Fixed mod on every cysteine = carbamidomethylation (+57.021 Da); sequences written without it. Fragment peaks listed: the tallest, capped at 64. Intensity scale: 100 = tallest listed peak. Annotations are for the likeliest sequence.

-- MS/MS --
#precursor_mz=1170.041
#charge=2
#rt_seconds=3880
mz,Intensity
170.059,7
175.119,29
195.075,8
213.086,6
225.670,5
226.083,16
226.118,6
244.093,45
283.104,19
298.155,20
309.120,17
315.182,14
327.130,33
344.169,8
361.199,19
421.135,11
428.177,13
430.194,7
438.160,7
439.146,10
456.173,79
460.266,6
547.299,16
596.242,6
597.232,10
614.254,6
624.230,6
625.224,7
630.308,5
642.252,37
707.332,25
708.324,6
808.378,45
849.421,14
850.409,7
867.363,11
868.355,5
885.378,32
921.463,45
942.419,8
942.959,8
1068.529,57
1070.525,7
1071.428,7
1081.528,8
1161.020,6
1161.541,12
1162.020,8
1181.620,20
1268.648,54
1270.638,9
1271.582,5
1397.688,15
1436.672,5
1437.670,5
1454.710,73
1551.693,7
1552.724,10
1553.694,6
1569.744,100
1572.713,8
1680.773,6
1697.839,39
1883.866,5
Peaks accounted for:
y1 +R: 175.119
y2 +W: 361.199
y3 +V: 460.266
y4 +S: 547.299
y5 +C: 707.332
y6 +T: 808.378
y7 +L: 921.463
y8 +F: 1068.529
y9 +L: 1181.620
y10 +S: 1268.648
y11 +E: 1397.688
y12 +G: 1454.710
y13 +D: 1569.744
y14 +K: 1697.839
y14++: 849.421
b2 +[Gln->pyro-Glu]-QT: 213.086
b3 +N: 327.130
b4 +E: 456.173
b5 +W: 642.252
b7 +KD: 885.378
y2-NH3: 344.169
y13-NH3: 1552.724
b2-H2O: 195.075
b3-H2O: 309.120
b4-H2O: 438.160
b4-NH3: 439.146
b5-NH3: 625.224
b7-H2O: 867.363
b7-NH3: 868.355
a4: 428.177
a5: 614.254
prec-NH3++: 1161.541
internal NE-H2O: 226.083
internal NE: 244.093
internal WK: 315.182
internal KDGE: 430.194
Peptide candidates: {"[Gln->pyro-Glu]-QTNEWKDGESLFLTCSVWR": 0.99}
PTMs: cyclisation to pyroglutamate on the N-terminus
Formula: C104H151N27O33S
Theoretical neutral mass: 2338.0688 Da
Share of listed intensity explained: 81%
Cleavages seen: 17 of 18
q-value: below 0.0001
Protein's organism: Streptomyces peucetius
Observed mass: 2338.067 Da
Residues the ladder does not order: Q1-T2

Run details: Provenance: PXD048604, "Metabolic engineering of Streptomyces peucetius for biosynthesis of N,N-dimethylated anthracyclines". The sample was obtained from Streptomyces peucetius subsp. caesius. The protease used was trypsin. Setup: Q Exactive HF, HCD.